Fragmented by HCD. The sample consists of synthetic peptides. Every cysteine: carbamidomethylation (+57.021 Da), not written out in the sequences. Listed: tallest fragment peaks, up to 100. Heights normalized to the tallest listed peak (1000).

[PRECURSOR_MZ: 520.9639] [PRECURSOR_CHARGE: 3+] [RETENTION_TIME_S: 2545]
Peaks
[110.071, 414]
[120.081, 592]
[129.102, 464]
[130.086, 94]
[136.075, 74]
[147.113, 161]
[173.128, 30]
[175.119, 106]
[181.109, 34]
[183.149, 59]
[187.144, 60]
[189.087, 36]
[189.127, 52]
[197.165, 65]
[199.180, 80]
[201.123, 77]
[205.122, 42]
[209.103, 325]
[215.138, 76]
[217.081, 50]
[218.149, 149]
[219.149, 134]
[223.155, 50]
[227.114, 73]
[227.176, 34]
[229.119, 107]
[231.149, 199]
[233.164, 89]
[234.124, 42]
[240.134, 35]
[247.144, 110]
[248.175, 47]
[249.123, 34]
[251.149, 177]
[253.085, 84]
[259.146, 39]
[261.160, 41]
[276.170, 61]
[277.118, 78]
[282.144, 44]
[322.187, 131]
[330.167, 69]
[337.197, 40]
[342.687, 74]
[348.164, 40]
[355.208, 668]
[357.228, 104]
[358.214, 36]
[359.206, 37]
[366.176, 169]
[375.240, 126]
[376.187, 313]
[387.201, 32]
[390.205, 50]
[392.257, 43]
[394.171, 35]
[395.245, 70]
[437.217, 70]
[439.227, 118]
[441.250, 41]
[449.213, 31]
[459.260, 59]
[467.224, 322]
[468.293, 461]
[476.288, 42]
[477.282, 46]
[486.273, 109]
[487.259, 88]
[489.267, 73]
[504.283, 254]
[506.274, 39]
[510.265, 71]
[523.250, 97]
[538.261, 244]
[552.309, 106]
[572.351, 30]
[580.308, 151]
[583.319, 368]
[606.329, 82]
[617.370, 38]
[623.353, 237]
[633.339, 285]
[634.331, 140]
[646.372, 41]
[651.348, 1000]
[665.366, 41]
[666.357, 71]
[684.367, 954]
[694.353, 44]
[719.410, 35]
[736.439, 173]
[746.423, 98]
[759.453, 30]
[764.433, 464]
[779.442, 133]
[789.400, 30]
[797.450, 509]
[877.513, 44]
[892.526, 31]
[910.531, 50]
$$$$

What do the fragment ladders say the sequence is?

Converting the precursor at m/z 520.9639 (3+) to neutral mass gives 1559.870 Da.

Stepping through the y ions from the C-terminus, beginning from water plus a proton (19.018):
y1 147.113: +128.095 = K
y2 218.149: +71.036 = A
y3 355.208: +137.059 = H
y4 468.293: +113.085 = L/I
y5 583.319: +115.026 = D
y6 684.367: +101.048 = T
y7 797.450: +113.083 = L/I
y8 910.531: +113.081 = L/I
Intact peptide (MH+) less the final y ion: 650.35 = an unassigned stretch

b series (read from the N-terminus; start 1.007, a proton):
b2 276.170: +275.163 = a gap that could be F + K
b3 375.240: +99.070 = V
b4 504.283: +129.043 = E
b5 651.348: +147.065 = F
b6 764.433: +113.085 = L/I
b7 877.513: +113.080 = L/I

The steps fix [275.163 Da]VEFLLTDLHAK, where a mass stands for residues that they leave open. Leu and Ile weigh the same, so both are written L.

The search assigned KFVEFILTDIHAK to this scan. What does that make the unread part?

- KF: calculated 275.163, observed 275.163
Its calculated mass is 1559.871 Da, and the precursor gives 1559.870.

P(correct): 99%
Explained peaks:
651.348,b5
684.367,y6
355.208,y3
120.081,F immonium
797.450,y7
129.102,y1-H2O
764.433,b6
468.293,y4
110.071,H immonium
583.319,y5
209.103,int(HA)
467.224,int(TDIH)
376.187,int(FVE)
633.339,b5-H2O
504.283,b4
623.353,a5
251.149,int(IH)
736.439,a6
366.176,int(DIH)
147.113,y1
218.149,y2
219.149,int(FV-CO)
779.442,y7-H2O
322.187,int(IHA)
375.240,b3
247.144,int(FV)
486.273,b4-H2O
229.119,int(VE)
357.228,b3-H2O
746.423,b6-H2O
130.086,y1-NH3
233.164,int(FI-CO)
487.259,b4-NH3
199.180,int(IL-CO)
277.118,int(EF)
201.123,y2-NH3
215.138,int(LT)
342.687,y6(2+)
489.267,int(VEFI)
666.357,y6-H2O
330.167,int(LTD)
276.170,b2
187.144,int(LT-CO)
223.155,int(IH-CO)
910.531,y8
217.081,int(TD)
248.175,a2
877.513,b7
476.288,a4
261.160,int(FI)
337.197,y3-H2O
259.146,b2-NH3
189.087,int(TD-CO)
358.214,b3-NH3
227.176,int(IL)
249.123,int(EF-CO)
181.109,int(HA-CO)
892.526,y8-H2O